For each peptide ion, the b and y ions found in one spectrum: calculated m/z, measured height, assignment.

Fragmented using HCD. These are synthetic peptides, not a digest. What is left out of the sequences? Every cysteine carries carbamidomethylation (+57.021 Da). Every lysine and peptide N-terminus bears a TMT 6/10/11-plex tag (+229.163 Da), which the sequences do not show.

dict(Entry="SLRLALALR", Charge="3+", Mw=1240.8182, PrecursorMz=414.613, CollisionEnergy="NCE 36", MZ=[175.119, 236.666, 272.184, 288.203, 293.697, 317.202, 350.239, 359.240, 385.758, 406.777, 430.286, 442.300, 463.319, 472.324, 477.819, 534.361, 543.361, 656.445, 699.471, 770.509, 883.593, 954.630], RelativeIntensity=[9399, 200, 200, 1100, 4199, 2400, 400, 4199, 1899, 300, 2700, 4099, 800, 4600, 6899, 1899, 10000, 3201, 100, 400, 700, 700], ann=["y1", "y4++", "y5++", "y2", "b3++", "b1", "b4++", "y3", "b5++", "y7++", "b2", "b6++", "y8++", "y4", "b7++", "b8++", "y5", "y6", "b4", "b5", "b6", "b7"])

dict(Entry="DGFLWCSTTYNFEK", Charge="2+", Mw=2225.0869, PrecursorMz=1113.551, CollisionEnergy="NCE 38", MZ=[345.197, 376.276, 402.219, 505.318, 549.287, 652.387, 662.371, 766.430, 848.450, 929.493, 1008.481, 1030.541, 1095.513, 1131.588, 1196.561, 1218.620, 1378.651], RelativeIntensity=[4500, 4900, 3999, 2000, 10000, 1801, 6401, 1700, 1500, 1100, 1100, 600, 400, 300, 400, 600, 400], ann=["b1", "y1", "b2", "y2", "b3", "y3", "b4", "y4", "b5", "y5", "b6", "y6", "b7", "y7", "b8", "y8", "y9"])

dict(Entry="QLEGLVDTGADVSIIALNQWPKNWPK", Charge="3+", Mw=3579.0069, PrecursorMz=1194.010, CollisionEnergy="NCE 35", MZ=[358.229, 376.276, 471.313, 473.328, 600.355, 614.384, 657.377, 659.408, 707.424, 770.461, 771.453, 773.451, 828.475, 869.529, 885.017, 920.535, 977.077, 984.556, 1085.604, 1126.670, 1130.709, 1142.625, 1213.663, 1227.761, 1298.736, 1328.690, 1413.841, 1427.758, 1514.790, 1541.899, 1627.874, 1655.942, 1840.063], RelativeIntensity=[2500, 2600, 1400, 6899, 3501, 5601, 1899, 1700, 2200, 4900, 2200, 1200, 1100, 5601, 700, 1000, 700, 5098, 2000, 500, 700, 1000, 1899, 10000, 500, 3601, 1899, 1200, 1000, 600, 600, 1100, 500], ann=["b1", "y1", "b2", "y2", "b3", "y6++", "b4", "y3", "y7++", "b5", "y8++", "y4", "y9++", "b6", "y10++", "y11++", "y12++", "b7", "b8", "y15++", "y5", "b9", "b10", "y6", "y19++", "b11", "y7", "b12", "b13", "y8", "b14", "y9", "y11"])